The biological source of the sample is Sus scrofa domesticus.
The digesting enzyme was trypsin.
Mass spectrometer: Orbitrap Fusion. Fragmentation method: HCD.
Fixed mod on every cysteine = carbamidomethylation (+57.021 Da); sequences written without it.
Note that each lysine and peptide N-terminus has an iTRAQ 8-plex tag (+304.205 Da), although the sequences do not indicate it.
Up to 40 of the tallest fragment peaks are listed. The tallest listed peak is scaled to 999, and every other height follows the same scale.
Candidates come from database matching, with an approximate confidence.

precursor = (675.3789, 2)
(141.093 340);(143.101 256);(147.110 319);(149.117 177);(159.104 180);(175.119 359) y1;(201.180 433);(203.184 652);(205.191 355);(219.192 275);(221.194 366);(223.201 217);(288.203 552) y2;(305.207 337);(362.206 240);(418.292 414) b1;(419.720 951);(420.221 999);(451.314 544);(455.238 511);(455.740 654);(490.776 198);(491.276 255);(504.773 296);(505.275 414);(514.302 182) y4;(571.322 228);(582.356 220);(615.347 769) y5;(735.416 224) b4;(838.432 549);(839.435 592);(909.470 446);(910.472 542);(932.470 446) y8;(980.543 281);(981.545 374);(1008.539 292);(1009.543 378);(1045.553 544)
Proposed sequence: ITTDTPELR
Est. probability: 99%
PTMs: only the fixed ones | Mass error: -5.4 ppm | Share of listed intensity explained: 18% | Bonds covered: 5 of 8 | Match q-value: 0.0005 | Neutral mass: 1348.743 Da | Peptide ends: one end was not made by the enzyme